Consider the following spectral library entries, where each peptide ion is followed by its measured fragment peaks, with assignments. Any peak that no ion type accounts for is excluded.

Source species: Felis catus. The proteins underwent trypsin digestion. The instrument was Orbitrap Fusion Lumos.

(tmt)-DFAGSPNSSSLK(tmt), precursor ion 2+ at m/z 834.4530
```
230.170  1.00 "tag ion"
345.198  0.47 "b1"
376.276  0.44 "y1"
563.304  0.35 "b3"
620.320  0.46 "b4"
707.355  0.58 "b5"
804.401  0.41 "b6"
961.546  0.82 "y7"
1179.543  0.41 "b10"
```
Estimated probability: 0.99

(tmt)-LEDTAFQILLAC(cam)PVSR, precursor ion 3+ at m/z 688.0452
```
101.071  0.08 "imm. Q"
120.081  0.56 "imm. F"
175.118  0.08 "y1"
230.170  0.21 "tag ion"
276.134  0.18 "internal FQ"
441.247  0.09 "y4-NH3"
458.274  0.18 "y4"
587.324  0.18 "b3"
618.302  0.23 "y5"
670.363  0.06 "b4-H2O"
731.416  0.07 "a5"
759.409  1.00 "b5"
802.424  0.49 "y7"
906.476  0.32 "b6"
915.508  0.41 "y8"
1028.592  0.11 "y9"
1034.535  0.46 "b7"
1147.621  0.11 "b8"
```
Estimated probability: 0.99

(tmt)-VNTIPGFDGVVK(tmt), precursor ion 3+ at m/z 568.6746
```
120.080  0.14 "imm. F"
155.081  0.13 "internal PG"
230.170  0.17 "tag ion"
302.149  0.08 "internal PGF"
329.238  0.08 "b1"
376.275  0.58 "y1"
417.177  0.26 "internal PGFD"
443.281  0.15 "b2"
474.198  0.13 "internal PGFDG"
475.344  1.00 "y2"
515.299  0.06 "y8-H2O^2"
516.334  0.18 "a3"
524.305  0.08 "y8^2"
526.318  0.13 "b3-H2O"
544.329  0.76 "b3"
574.412  0.11 "y3"
629.418  0.25 "a4"
631.434  0.36 "y4"
639.402  0.11 "b4-H2O"
657.413  0.85 "b4"
746.461  0.21 "y5"
811.487  0.14 "b6"
950.548  0.10 "y7"
958.552  0.05 "b7"
1047.602  0.16 "y8"
1073.579  0.06 "b8"
1130.603  0.19 "b9"
```
Estimated probability: 0.99

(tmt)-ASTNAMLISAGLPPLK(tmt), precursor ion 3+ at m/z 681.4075
```
104.053  0.15 "imm. M"
230.170  0.35 "tag ion"
293.710  0.12 "y3^2"
342.236  0.27 "y4^2"
376.276  0.68 "y1"
489.360  0.11 "y2"
586.413  0.34 "y3"
674.367  0.42 "b5"
683.465  1.00 "y4"
805.407  0.71 "b6"
918.492  0.48 "b7"
1031.576  0.12 "b8"
```
Estimated probability: 0.99

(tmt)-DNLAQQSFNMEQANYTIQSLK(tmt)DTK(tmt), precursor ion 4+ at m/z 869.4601
```
101.071  0.22 "imm. Q"
120.081  0.40 "imm. F"
230.170  0.71 "tag ion"
475.308  0.23 "y4^2"
477.324  0.34 "y2"
572.325  0.55 "b3"
639.394  0.31 "y7^2"
643.362  1.00 "b4"
695.935  0.27 "y8^2"
746.462  0.74 "y9^2"
771.420  0.71 "b5"
827.993  0.36 "y10^2"
885.016  0.35 "y11^2"
899.477  0.67 "b6"
920.531  0.47 "y12^2"
968.501  0.35 "y21^3"
984.560  0.32 "y13^2"
986.511  0.37 "b7"
1040.569  0.25 "y14-NH3^2"
1049.079  0.51 "y14^2"
```
Estimated probability: 0.99